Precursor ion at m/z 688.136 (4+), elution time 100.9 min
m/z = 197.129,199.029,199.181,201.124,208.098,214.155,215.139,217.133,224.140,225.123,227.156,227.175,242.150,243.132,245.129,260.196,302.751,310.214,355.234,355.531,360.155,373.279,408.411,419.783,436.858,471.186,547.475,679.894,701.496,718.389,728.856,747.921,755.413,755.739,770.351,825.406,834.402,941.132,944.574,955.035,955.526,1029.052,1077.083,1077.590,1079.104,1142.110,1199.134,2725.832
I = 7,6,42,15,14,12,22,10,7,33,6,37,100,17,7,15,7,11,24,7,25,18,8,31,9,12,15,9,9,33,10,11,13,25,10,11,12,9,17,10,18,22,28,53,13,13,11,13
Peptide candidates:
* LQLLEPFDIWHGKDLEDLTILIK | 0.90
Monoisotopic mass: 2748.5102 Da; Bonds covered: 8 of 22; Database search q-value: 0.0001; Protein: Aconitate hydratase, mitochondrial (LOC103510188, A0A3Q0IZI1); Protein's organism: Diaphorina citri; Measured neutral mass: 2748.515 Da; Order not fixed by the main ion series: L1-Q2, L4-E5, P6-F7, D8-W10, H11-L15, E16-I20, I22-K23
Identified fragments:
260.196 → y2+
373.279 → y3+
944.574 → y8+
747.921 → y13++
955.035 → y16++
1077.083 → y18++
718.389 → y18+++
242.150 → b2+
355.234 → b3+
224.140 → b2-H2O+
225.123 → b2-NH3+
214.155 → a2+
360.155 → PFD internal
1077.590 → y18++ isotope

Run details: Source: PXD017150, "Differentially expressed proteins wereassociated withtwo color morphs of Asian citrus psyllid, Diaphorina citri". The sample derives from Diaphorina citri. Cleaved with trypsin. The peptides were measured on Q Exactive.